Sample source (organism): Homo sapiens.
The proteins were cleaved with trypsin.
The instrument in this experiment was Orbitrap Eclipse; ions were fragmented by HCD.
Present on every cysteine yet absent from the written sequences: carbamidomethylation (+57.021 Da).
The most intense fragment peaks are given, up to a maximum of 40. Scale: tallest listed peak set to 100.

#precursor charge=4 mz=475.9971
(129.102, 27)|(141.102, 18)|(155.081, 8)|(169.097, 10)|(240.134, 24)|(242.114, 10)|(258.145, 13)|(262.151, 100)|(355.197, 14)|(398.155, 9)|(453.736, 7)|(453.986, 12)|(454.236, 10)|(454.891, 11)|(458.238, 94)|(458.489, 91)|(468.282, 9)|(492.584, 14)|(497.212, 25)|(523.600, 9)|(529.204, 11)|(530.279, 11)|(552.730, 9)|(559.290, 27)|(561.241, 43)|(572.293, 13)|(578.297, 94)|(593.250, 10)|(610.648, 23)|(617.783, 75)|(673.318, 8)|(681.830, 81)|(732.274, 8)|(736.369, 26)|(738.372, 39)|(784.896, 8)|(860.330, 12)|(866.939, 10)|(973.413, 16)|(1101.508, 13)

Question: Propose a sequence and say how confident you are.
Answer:
1. APGSLIKLQGCRENDSR [99%]

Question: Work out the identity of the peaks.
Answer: a2+ (141.102) | PG internal (155.081) | b2+ (169.097) | GSL-H2O internal (240.134) | PGS internal (242.114) | GSL internal (258.145) | y2+ (262.151) | PGSL internal (355.197) | y11+++ (454.891) | y16++++ (458.238) | y16++++ 13C (458.489) | PGSLI internal (468.282) | y12+++ (492.584) | y8++ (497.212) | y13+++ (530.279) | y9-NH3++ (552.730) | y14+++ (559.290) | y9++ (561.241) | y15+++ (578.297) | y16+++ (610.648) | y10++ (617.783) | y11-NH3++ (673.318) | y11++ (681.830) | y12++ (738.372) | y15++ (866.939)